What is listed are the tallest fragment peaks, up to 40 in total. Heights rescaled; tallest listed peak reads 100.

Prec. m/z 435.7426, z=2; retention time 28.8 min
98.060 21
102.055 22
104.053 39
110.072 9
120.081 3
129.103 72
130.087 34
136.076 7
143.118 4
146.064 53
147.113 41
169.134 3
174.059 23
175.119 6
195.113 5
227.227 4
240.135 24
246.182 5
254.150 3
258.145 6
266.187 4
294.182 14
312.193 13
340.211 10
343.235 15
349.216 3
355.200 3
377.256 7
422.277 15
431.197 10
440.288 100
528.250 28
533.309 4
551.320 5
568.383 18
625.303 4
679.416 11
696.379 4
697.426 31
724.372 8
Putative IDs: {"(+42.01)-MEKPPVK": "99%"}
PTMs: acetylation on the N-terminus
Calculated mass: 869.4681 Da
Error: +3.0 ppm
Bonds covered: 6 of 6
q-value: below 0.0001
Taxon: Danio rerio
Observed mass: 869.471 Da
Stretches of unproven order: none
Explained peaks: imm(E) at 102.055 | imm(M) at 104.053 | y1-H2O at 129.103 | y1-NH3 at 130.087 | a1 at 146.064 | y1 at 147.113 | b1 at 174.059 | internal PP at 195.113 | internal EK-H2O at 240.135 | y2 at 246.182 | internal EK at 258.145 | internal PPV at 294.182 | y6-H2O++ at 340.211 | y3 at 343.235 | y6++ at 349.216 | internal EKP at 355.200 | y4-H2O at 422.277 | b3 at 431.197 | y4 at 440.288 | b4 at 528.250 | y5 at 568.383 | b5 at 625.303 | y6-H2O at 679.416 | a6 at 696.379 | y6 at 697.426 | b6 at 724.372

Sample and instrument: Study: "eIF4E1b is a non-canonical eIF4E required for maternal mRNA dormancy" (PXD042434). The sample is from Danio rerio. The protease here was trypsin. Fragmentation: HCD.